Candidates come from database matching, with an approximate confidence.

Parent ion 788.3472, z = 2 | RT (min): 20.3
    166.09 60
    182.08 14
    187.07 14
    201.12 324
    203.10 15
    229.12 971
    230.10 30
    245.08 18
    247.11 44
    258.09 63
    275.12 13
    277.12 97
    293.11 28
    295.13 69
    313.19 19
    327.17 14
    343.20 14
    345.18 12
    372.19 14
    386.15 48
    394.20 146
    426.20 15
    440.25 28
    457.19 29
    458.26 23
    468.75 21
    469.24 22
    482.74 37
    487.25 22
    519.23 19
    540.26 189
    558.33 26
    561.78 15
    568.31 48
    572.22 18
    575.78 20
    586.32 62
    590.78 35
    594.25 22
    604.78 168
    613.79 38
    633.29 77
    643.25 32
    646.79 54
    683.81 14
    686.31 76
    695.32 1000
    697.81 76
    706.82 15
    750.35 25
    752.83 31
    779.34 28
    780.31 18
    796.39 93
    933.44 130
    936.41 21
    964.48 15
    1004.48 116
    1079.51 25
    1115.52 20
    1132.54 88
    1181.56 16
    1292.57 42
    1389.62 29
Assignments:
182.08  y1 +Y
796.39  y6
933.44  y7 +H
1004.48  y8 +A
1132.54  y9 +Q
1292.57  y10 +C[Carbamidomethyl]
646.79  y10^2
1389.62  y11 +P
695.32  y11^2
752.83  y12^2 +D
187.07  b2 +AD
572.22  b5 +PC[Carbamidomethyl]Q
643.25  b6 +A
780.31  b7 +H
936.41  b8 +R
519.23  b9^2 +T
575.78  b10^2 +L
633.29  b11^2 +D
697.81  b12^2 +E
293.11  y2-H2O
1115.52  y9-NH3
686.31  y11-H2O^2
779.34  precursor-H2O^2
201.12  internal-LD-CO
229.12  internal-LD
230.10  internal-PC[Carbamidomethyl]-CO
245.08  internal-DE
258.09  internal-PC[Carbamidomethyl]
386.15  internal-PC[Carbamidomethyl]Q
457.19  internal-PC[Carbamidomethyl]QA
594.25  internal-PC[Carbamidomethyl]QAH
750.35  internal-PC[Carbamidomethyl]QAHR
Plausible peptides: {"ADPC[Carbamidomethyl]QAHRTLDEY": "confident, 99%"}
Protein's organism: Homo sapiens
Specificity: one end was not made by the enzyme

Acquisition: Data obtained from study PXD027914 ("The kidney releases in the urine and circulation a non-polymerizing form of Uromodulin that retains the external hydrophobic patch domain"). Species of origin: Homo sapiens. Sample details: method: Orbitrap Fusion Lumos, chymotrypsin digest, EThcD. Digest: chymotrypsin. Acquired with HCD fragmentation.